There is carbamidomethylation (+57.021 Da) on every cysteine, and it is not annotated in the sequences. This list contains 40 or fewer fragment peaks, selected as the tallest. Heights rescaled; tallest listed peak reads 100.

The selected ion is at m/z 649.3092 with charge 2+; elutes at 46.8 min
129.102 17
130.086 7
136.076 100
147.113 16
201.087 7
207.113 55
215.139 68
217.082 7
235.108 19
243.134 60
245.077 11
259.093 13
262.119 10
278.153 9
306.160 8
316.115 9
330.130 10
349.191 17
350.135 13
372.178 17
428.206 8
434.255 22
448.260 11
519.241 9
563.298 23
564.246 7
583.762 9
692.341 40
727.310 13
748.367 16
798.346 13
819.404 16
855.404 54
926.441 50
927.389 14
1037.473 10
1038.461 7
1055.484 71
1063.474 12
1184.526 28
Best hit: IEEAYEEMRK
Reliability: high
PTMs: none; Molecular formula: C55H88N14O20S; Calculated mass: 1296.6020 Da; Share of listed intensity explained: 79%; Cleavages seen: 8 of 9; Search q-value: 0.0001; Protein's organism: Fusobacterium nucleatum
Fragment ions:
129.102: y1-H2O
130.086: y1-NH3
136.076: Y immonium
147.113: y1
201.087: int EA
207.113: int AY-CO
215.139: a2
235.108: int AY
243.134: b2
259.093: int EE
330.130: int EEA
372.178: b3
428.206: y6^2+
434.255: y3
519.241: y8-H2O^2+
563.298: y4
583.762: y9-H2O^2+
692.341: y5
855.404: y6
926.441: y7
1037.473: y8-H2O
1038.461: y8-NH3
1055.484: y8
1184.526: y9

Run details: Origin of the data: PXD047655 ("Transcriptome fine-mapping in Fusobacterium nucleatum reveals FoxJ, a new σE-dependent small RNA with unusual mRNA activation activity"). Origin (species): Fusobacterium nucleatum subsp. nucleatum ATCC 23726. Recorded for this sample: strain: ATCC 23726; material: cells; genome: NZ_CP028109.1. Cleaved with trypsin. Mass spectrometer: Orbitrap Fusion. Fragmentation method: HCD.